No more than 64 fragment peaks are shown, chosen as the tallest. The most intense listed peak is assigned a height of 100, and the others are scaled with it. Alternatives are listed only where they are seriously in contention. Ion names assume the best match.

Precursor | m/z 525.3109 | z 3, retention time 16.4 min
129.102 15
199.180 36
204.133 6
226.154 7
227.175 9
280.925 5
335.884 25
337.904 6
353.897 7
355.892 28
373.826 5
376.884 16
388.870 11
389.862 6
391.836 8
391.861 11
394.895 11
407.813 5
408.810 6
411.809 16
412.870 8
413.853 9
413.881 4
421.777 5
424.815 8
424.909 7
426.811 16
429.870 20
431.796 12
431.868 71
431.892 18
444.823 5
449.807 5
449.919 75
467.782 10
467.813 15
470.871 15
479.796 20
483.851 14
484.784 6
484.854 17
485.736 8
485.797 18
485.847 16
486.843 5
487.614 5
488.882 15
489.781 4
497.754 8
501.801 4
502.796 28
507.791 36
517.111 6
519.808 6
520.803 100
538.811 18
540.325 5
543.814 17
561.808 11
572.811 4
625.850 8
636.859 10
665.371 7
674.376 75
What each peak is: 204.13 y2 +KG, 540.33 y5 +HKA, 497.75 y9 2+, 561.81 y10 2+ +K, 625.85 y11 2+ +K, 674.38 y12 2+ +P, 449.92 y12 3+, 487.61 y13 3+ +L, 227.18 b2 +LL, 665.37 y12-H2O 2+, 199.18 a2
Rank 1: LLPKKTESHHKAKG
Reliability: 0.90
Chemical formula: C70H120N22O19
Calculated monoisotopic mass: 1572.9100 Da
Share of listed intensity explained: 24%
Precursor neutral mass: 1572.911 Da

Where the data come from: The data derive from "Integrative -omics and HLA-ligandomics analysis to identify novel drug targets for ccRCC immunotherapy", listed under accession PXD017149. The origin of the sample is Homo sapiens. The sample: material: tumor tissue; clinical group: clear cell renal cell carcinoma; extract: HLA class II peptides (Tü39 and L243 immunoprecipitation). No protease was used to prepare these peptides. Instrument: LTQ Orbitrap, HCD.